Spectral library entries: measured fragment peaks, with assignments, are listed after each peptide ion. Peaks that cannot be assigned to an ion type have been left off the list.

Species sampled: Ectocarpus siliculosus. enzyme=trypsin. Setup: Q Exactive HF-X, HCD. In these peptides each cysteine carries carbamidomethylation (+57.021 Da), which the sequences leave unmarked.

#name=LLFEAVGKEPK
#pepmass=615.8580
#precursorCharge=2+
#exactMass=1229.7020
# Product m/z;Abundance;Ion
86.097;100;imm. L/I
102.055;7;imm. E
120.081;33;imm. F
129.103;41;y1-H2O
130.087;11;y1-NH3
147.113;20;y1
199.181;37;a2
227.176;23;b2
244.166;17;y2
502.775;11;y9²⁺
558.324;7;y5
657.389;7;y6
728.434;9;y7
857.473;8;y8
1004.541;12;y9
Probability: 99%

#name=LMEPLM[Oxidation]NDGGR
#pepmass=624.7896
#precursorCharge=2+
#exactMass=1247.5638
# Product m/z;Abundance;Ion
87.056;14;imm. N
102.056;21;imm. E
175.119;44;y1
217.137;100;a2
245.132;55;b2
289.162;32;y3
406.208;18;y8-CH4SO²⁺
438.206;72;y8²⁺
518.232;24;y5
665.264;20;y6
811.407;48;y8-CH4SO
875.405;52;y8
1004.457;17;y9
Probability: 99%

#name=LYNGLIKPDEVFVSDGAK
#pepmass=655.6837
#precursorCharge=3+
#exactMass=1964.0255
# Product m/z;Abundance;Ion
136.076;100;imm. Y
147.113;23;y1
201.123;14;y2-NH3
249.160;68;a2
275.172;16;y3
277.154;18;b2
285.156;37;internal NGL
477.230;22;y5
576.298;18;y6
646.329;20;y12²⁺
723.368;25;y7
787.915;16;y15²⁺
844.946;26;y16²⁺
926.485;10;y17²⁺
951.475;10;y9
1163.561;49;y11
1291.657;10;y12
Probability: 99%